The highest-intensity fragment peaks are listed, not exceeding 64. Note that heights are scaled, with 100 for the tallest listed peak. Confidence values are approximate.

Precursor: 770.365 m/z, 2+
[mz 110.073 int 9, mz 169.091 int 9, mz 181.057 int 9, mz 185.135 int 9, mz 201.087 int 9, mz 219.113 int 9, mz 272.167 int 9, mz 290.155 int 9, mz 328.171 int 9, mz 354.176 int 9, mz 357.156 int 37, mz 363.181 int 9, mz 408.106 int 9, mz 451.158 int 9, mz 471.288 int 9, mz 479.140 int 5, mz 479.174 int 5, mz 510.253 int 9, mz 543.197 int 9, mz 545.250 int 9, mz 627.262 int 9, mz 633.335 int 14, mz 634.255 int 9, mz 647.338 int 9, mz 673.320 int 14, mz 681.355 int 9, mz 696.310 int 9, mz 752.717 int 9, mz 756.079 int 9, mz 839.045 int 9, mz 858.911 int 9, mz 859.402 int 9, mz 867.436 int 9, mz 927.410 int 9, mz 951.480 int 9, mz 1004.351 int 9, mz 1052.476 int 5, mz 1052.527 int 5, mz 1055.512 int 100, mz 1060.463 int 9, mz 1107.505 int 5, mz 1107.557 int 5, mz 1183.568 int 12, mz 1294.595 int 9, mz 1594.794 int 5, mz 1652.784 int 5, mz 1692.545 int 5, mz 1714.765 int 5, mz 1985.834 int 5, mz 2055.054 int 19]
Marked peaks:
- 363.181: y3 +TDK
- 510.253: y4 +F
- 673.320: y5 +Y
- 859.402: y6 +W
- 1055.512: y8 +PV
- 1183.568: y9 +Q
- 357.156: b3 +NNQ
- 1294.595: y10-NH3
- 354.176: int QQP
Best hit: NNQQPVWYFTDK, probability 0.99
PTMs: none | Molecular formula: C71H98N18O21 | Calculated mass: 1538.7154 Da | Matched intensity: 38% | Backbone bonds with an ion: 6 of 11 | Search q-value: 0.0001 | Precursor neutral mass: 1538.715 Da

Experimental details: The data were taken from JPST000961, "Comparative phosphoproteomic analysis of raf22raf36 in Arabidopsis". The analysed material came from Arabidopsis thaliana. The peptides come from proteins digested with trypsin. Analysis was carried out on TripleTOF 5600.